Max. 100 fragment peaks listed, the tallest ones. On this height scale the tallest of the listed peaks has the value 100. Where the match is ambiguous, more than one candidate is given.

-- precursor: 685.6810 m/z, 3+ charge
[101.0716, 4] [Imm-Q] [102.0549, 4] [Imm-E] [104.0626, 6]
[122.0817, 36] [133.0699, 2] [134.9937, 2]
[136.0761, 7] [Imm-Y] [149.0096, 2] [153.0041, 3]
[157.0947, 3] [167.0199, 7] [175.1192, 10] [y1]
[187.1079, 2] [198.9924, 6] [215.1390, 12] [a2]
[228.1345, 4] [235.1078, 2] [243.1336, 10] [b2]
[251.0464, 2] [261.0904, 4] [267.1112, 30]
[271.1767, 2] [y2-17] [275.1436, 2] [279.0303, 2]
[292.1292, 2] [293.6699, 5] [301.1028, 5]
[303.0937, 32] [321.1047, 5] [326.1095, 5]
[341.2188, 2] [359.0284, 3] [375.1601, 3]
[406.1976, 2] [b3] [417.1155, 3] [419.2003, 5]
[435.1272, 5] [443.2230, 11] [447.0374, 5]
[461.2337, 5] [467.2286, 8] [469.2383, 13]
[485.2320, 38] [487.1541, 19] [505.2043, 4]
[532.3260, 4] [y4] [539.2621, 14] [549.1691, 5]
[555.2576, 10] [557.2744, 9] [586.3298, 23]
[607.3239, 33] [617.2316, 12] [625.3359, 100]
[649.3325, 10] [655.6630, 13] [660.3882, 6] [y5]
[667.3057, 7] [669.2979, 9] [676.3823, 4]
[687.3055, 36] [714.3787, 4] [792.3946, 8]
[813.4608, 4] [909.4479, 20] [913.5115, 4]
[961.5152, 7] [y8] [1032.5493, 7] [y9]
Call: LEYAGVM(ox)ELASDVQLMLR via the M+1 peak (70%)
Neutral mass: 2054.021 Da (M+1 peak)

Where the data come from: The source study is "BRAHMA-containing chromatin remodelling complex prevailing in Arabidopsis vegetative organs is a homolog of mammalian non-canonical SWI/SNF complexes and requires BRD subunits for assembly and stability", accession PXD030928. Organism of origin: Arabidopsis thaliana. The sample: strain: Col-0; extract: GFP-Trap immunoprecipitate, on-bead tryptic digest. The digesting enzyme was trypsin. Data acquired on Orbitrap Exploris 480.